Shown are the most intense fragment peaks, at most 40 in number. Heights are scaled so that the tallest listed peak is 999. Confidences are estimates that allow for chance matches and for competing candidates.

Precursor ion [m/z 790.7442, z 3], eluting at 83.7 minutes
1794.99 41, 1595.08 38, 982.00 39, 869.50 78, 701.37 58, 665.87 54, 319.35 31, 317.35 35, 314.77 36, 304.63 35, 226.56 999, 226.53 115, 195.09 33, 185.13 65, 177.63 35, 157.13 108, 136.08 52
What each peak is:
  869.50 y8
  665.87 y12++
  701.37 y13++
  185.13 b2
  157.13 a2
  136.08 immonium Y
Sequences that fit:
* ALEEYSYLAPLHNPPNIMGIK, 60%

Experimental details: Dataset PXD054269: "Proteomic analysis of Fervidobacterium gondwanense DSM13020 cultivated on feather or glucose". This one is from Fervidobacterium gondwanense DSM 13020. Proteolysis was carried out with trypsin. Source instrument: Orbitrap Exploris 480.